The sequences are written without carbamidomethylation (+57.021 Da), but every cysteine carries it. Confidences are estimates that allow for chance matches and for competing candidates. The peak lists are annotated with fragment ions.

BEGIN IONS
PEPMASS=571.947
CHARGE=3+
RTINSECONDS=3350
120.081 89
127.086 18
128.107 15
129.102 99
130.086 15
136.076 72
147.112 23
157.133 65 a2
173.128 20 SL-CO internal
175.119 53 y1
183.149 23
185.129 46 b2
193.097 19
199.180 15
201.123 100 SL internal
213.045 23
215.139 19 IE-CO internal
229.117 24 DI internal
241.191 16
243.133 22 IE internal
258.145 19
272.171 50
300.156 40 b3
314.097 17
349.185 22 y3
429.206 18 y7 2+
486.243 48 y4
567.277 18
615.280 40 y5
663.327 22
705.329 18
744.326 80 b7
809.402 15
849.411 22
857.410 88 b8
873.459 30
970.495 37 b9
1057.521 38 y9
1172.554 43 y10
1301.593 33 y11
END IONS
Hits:
1) IADIEDSLLEEHSSR	firm, 99%
Mods: none; Formula: C71H116N20O29; Intensity explained: 57%; Backbone bonds with an ion: 12 of 14; Species: Dreissena polymorpha; Order not shown by the fragments: I1-A2

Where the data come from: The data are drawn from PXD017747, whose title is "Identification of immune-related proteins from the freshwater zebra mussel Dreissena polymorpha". The sample originates from Dreissena polymorpha. For digestion, trypsin was used. The instrument used was Q Exactive HF.